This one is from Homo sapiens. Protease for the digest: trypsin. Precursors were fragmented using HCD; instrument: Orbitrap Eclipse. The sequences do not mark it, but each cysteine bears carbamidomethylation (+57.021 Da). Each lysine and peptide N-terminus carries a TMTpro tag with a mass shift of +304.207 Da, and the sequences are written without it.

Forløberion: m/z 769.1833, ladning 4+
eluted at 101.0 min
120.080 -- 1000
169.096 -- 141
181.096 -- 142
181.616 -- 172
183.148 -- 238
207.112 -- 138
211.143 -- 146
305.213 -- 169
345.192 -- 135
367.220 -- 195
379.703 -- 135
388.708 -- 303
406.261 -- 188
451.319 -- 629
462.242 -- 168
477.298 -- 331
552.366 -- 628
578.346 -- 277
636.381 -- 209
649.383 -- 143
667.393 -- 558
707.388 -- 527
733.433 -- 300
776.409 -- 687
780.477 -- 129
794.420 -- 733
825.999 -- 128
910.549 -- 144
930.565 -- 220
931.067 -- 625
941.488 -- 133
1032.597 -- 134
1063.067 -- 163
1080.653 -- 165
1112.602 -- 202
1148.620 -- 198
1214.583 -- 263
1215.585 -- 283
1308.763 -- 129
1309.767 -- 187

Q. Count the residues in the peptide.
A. A total of 23 residues.

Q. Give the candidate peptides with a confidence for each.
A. TATESFASDPILYRPVAVALDTK (0.99)

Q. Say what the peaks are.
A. {"120.08": "F immonium", "183.15": "PI-CO internal", "211.14": "PI internal", "305.21": "whole tag", "406.26": "b1", "451.32": "y1", "477.30": "b2", "552.37": "y2", "578.35": "b3", "649.38": "y3-H2O", "667.39": "y3", "707.39": "b4", "776.41": "b5-H2O", "780.48": "y4", "794.42": "b5", "930.57": "y14++", "941.49": "b6", "1214.58": "b9", "1215.59": "b9 M+1"}

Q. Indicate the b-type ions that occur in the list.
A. b1, b2, b3, b4, b5, b6 and b9.